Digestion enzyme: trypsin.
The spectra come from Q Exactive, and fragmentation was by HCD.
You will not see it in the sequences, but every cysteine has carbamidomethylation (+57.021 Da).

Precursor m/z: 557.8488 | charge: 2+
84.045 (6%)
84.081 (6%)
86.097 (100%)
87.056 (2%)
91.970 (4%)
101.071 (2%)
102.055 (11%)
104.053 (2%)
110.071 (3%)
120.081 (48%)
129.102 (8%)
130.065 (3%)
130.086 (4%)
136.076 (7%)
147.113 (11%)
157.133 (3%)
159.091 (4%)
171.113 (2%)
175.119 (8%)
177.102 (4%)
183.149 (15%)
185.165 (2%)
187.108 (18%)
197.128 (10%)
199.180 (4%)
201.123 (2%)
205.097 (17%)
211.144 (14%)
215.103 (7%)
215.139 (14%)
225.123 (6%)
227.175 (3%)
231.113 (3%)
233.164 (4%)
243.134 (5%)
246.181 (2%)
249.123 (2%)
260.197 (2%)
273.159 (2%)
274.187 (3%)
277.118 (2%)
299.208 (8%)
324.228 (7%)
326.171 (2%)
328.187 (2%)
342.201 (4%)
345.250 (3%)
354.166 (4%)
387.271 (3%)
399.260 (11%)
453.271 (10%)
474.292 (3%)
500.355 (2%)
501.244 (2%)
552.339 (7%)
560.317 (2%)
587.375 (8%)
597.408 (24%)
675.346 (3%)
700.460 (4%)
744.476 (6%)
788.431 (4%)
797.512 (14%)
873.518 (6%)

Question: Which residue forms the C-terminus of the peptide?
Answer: Lysine (K)

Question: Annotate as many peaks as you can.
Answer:
86.097  L/I immonium
120.081  F immonium
205.097  b2
183.149  int(LP-CO)
215.139  int(IE-CO)
211.144  int(LP)
797.512  y7
399.260  y7(2+)
102.055  E immonium
147.113  y1
453.271  int(PIIE)
587.375  y5
129.102  y1-H2O
552.339  int(PIIEV)
324.228  int(LPI)
225.123  int(IE-H2O)
84.081  K-NH3 immonium
84.045  E-H2O immonium
243.134  int(IE)
130.086  y1-NH3
199.180  int(II-CO)
700.460  y6
342.201  int(IEV)
177.102  a2
474.292  y4
345.250  y3
227.175  int(II)
246.181  y2
328.187  int(EVV)
171.113  int(GL)

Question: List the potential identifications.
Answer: FGLPIIEVVK
P(correct): 99%
Alternative assignments: -

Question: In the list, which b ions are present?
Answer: b2.